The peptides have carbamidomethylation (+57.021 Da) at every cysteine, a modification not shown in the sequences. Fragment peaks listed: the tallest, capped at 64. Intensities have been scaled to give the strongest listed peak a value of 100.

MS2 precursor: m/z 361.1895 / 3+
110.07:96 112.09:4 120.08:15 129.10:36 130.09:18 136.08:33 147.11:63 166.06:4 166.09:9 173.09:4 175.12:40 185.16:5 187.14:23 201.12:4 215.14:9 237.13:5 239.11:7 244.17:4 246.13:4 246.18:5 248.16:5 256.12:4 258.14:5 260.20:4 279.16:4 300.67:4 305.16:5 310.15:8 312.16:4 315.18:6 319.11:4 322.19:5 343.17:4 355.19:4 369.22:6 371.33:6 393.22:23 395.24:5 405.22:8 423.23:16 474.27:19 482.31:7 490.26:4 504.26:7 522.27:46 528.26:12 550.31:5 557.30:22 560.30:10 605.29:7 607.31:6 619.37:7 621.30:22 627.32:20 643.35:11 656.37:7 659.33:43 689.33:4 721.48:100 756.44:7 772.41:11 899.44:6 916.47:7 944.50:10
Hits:
1) HTALHEAFR (99%)
Modified residues: none; Molecular formula: C48H72N16O13; Monoisotopic mass: 1080.5465 Da; Precursor error: +0.2 ppm; Explained intensity: 40%; Residues the ladder does not order: none
Peak annotations:
110.07 96 imm(H)
112.09 4 imm(R-NH3)
120.08 15 imm(F)
129.10 36 ?
130.09 18 ?
136.08 33 ?
147.11 63 ?
166.06 4 ?
166.09 9 ?
173.09 4 ?
175.12 40 y1
185.16 5 ?
187.14 23 ?
201.12 4 ?
215.14 9 ?
237.13 5 ?
239.11 7 b2
244.17 4 ?
246.13 4 ?
246.18 5 ?
248.16 5 ?
256.12 4 ?
258.14 5 ?
260.20 4 ?
279.16 4 ?
300.67 4 ?
305.16 5 y2-NH3
310.15 8 b3
312.16 4 ?
315.18 6 ?
319.11 4 ?
322.19 5 y2
343.17 4 ?
355.19 4 precursor-H2O+++
369.22 6 ?
371.33 6 ?
393.22 23 y3
395.24 5 a4
405.22 8 b4-H2O
423.23 16 b4
474.27 19 ?
482.31 7 ?
490.26 4 ?
504.26 7 y4-H2O
522.27 46 y4
528.26 12 ?
550.31 5 ?
557.30 22 ?
560.30 10 b5
605.29 7 ?
607.31 6 ?
619.37 7 ?
621.30 22 ?
627.32 20 ?
643.35 11 ?
656.37 7 ?
659.33 43 y5
689.33 4 b6
721.48 100 ?
756.44 7 ?
772.41 11 y6
899.44 6 ?
916.47 7 ?
944.50 10 y8

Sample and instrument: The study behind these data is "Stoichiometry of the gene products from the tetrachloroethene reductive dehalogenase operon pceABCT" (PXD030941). Cleavage enzyme: trypsin. The mass spectrometer was Orbitrap Exploris 480.